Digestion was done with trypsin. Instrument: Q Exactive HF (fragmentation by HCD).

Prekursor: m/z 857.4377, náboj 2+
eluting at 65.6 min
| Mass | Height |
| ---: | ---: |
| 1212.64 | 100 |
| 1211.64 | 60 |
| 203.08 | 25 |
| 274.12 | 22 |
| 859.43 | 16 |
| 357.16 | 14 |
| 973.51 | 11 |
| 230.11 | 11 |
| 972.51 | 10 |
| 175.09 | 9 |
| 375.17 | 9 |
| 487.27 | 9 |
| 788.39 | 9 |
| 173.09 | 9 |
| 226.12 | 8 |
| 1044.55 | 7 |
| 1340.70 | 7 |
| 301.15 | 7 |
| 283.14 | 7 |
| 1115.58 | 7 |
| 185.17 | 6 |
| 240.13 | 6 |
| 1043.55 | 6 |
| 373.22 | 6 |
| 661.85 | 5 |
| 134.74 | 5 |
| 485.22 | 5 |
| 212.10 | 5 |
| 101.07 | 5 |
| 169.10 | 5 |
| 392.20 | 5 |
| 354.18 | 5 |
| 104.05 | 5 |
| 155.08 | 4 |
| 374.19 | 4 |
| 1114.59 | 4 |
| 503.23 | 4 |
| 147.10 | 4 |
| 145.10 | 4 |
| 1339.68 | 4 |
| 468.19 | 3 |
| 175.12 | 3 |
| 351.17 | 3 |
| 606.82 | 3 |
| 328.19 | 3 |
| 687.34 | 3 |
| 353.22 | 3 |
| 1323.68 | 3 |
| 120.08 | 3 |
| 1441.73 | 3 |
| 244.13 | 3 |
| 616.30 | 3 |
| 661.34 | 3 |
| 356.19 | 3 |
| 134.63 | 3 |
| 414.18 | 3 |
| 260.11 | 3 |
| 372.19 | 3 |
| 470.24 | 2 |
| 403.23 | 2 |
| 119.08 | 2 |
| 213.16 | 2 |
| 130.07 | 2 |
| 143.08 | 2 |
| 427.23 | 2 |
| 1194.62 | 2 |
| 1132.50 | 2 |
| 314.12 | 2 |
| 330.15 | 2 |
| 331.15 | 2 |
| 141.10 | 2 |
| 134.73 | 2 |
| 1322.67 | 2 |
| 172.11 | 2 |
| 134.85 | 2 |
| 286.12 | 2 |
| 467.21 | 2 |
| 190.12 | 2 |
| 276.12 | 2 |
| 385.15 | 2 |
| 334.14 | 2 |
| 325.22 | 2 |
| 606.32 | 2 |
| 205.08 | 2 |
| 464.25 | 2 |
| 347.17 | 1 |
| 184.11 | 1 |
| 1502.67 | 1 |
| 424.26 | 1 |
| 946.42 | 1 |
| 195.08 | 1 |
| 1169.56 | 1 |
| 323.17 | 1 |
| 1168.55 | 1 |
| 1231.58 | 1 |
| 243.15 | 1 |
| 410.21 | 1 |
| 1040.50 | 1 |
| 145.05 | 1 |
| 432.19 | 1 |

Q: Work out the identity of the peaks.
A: 175.12 = y1, 373.22 = y3, 487.27 = y4, 616.30 = y5, 687.34 = y6, 788.39 = y7, 859.43 = y8, 972.51 = y9, 1043.55 = y10, 1114.59 = y11, 1211.64 = y12, 606.32 = y12(2+), 1339.68 = y13, 203.08 = b2, 274.12 = b3, 375.17 = b4, 503.23 = b5, 356.19 = y3-NH3, 470.24 = y4-NH3, 1194.62 = y12-NH3, 1322.67 = y13-NH3, 661.34 = y13-H2O(2+), 661.85 = y13-NH3(2+), 357.16 = b4-H2O, 485.22 = b5-H2O, 175.09 = a2, 347.17 = a4, 141.10 = internal PA-CO, 143.08 = internal AA, 145.10 = internal AT-CO, 155.08 = internal AT-H2O, 169.10 = internal PA, 173.09 = internal AT, 184.11 = internal NP-CO, 212.10 = internal NP, 226.12 = internal QP, 230.11 = internal TQ, 240.13 = internal PAA, 244.13 = internal AAT, 283.14 = internal ATQ-H2O, 301.15 = internal ATQ, 353.22 = internal PAAL, 372.19 = internal AATQ, 424.26 = internal PAALA, 101.07 = imm. Q, 104.05 = imm. M, 973.51 = y9 iso1, 1044.55 = y10 iso1

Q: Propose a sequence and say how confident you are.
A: MAATQPAALATAENPTR
Conf.: 99%
Alternatives: none close

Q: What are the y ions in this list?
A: y1, y3, y4, y5, y6, y7, y8, y9, y10, y11, y12 and y13.

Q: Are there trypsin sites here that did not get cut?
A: None present.

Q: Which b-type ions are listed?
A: b2, b3, b4 and b5.